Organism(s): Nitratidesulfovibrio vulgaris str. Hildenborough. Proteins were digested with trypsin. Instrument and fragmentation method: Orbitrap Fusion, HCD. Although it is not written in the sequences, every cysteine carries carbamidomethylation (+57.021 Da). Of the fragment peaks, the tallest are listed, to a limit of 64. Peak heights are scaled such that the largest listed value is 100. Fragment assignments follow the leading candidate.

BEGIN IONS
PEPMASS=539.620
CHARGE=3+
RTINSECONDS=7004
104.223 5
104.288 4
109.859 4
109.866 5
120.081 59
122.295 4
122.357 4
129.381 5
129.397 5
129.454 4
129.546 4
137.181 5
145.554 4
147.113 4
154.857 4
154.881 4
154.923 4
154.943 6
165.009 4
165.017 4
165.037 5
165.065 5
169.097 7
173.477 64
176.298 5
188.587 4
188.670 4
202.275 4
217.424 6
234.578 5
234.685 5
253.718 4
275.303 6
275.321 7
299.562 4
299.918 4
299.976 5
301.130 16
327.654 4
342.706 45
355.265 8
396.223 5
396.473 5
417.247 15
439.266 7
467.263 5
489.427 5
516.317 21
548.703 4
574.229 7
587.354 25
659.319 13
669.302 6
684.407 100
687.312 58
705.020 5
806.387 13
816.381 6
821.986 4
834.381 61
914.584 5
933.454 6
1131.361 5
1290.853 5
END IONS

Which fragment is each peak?
147.113 [y(1)+ +K], 417.247 [y(5)+], 516.317 [y(6)+ +V], 587.354 [y(7)+ +A], 684.407 [y(8)+ +P], 342.706 [y(8)++], 301.130 [b(2)+ +HY], 574.229 [b(5)+ +TDG], 687.312 [b(6)+ +L], 834.381 [b(7)+ +F], 933.454 [b(8)+ +V], 669.302 [b(6)-H2O+], 659.319 [a(6)+], 806.387 [a(7)+], 169.097 [internal PA], 396.223 [internal PAVGA], 467.263 [internal PAVGAA], 120.081 [Imm-F]

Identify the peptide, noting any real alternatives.
HYTDGLFVPAVGAAAK (very high, 99%)

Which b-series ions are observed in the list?
b2, b5, b6, b7 and b8.

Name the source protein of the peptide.
Pyruvate carboxylase (DVU_1834, Q72B06), residues 747 to 762.

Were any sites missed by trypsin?
Zero.